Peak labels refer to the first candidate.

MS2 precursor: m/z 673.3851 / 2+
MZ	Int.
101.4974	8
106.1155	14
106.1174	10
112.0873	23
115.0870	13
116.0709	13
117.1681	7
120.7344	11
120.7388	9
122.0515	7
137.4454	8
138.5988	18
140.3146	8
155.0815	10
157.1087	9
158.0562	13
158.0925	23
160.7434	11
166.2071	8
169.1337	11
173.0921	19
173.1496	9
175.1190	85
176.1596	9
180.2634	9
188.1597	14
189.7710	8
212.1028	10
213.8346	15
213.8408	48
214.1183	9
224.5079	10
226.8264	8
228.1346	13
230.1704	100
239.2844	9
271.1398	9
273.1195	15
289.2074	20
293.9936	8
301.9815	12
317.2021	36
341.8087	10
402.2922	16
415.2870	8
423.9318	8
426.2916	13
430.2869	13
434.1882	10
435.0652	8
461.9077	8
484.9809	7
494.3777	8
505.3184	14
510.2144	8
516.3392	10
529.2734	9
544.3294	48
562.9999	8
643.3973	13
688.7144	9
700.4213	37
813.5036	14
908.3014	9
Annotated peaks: y1 = 175.1190 | b1 = 317.2021 | b2 = 430.2869 | b3 = 544.3294 | b4 = 643.3973 | b5 = 700.4213 | b6 = 813.5036 | y1-H2O = 157.1087 | y1-NH3 = 158.0925 | y2-NH3 = 273.1195 | a1 = 289.2074 | a2 = 402.2922 | a3 = 516.3392 | int. NVG = 271.1398 | imm(R-NH3) = 112.0873 | whole tag = 230.1704
Putative peptide: [TMT6plex]-SLNVGLATADR
Certainty: 0.99
Precursor mass error: -0.6 ppm; Taxon: Drosophila melanogaster; Order not shown by the fragments: A7-D10

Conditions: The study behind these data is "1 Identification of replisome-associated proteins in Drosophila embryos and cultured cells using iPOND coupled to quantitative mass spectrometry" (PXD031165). The biological source of the sample is Drosophila melanogaster. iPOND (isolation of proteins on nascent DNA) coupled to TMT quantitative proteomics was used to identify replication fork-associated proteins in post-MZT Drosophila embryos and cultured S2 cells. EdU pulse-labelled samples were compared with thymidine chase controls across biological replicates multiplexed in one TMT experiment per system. Experimental condition: material: whole embryos; time: 3-5 h after egg laying (post-MZT); extract: iPOND streptavidin pull-down of EdU-labelled nascent chromatin; multiplexed conditions: EdU pulse and thymidine chase replicates. The enzyme used for digestion was trypsin. MS/MS fragmentation: HCD.